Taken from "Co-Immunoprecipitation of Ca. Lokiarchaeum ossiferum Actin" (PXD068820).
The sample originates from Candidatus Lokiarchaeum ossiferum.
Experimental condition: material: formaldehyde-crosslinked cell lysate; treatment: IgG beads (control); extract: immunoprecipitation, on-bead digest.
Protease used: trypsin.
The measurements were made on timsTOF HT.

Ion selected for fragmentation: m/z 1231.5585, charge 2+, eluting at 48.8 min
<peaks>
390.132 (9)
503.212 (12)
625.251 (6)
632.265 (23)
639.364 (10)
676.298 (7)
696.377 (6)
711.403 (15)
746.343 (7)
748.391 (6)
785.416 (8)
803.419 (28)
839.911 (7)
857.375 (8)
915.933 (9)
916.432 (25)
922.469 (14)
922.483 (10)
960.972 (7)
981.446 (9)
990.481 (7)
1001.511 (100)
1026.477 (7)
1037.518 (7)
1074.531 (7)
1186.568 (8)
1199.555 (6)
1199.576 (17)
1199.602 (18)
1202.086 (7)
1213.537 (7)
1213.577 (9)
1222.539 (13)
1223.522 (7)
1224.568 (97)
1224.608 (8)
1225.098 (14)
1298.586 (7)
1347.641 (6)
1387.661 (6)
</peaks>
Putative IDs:
* MEEIEPQPFEESVANDAELER (weak)
Annotated peaks: 632.27 [b5+], 1222.54 [precursor-H2O++], 503.21 [b4+], 915.93 [y16++], 390.13 [b3+], 857.38 [b7+], 746.34 [y13-NH3++]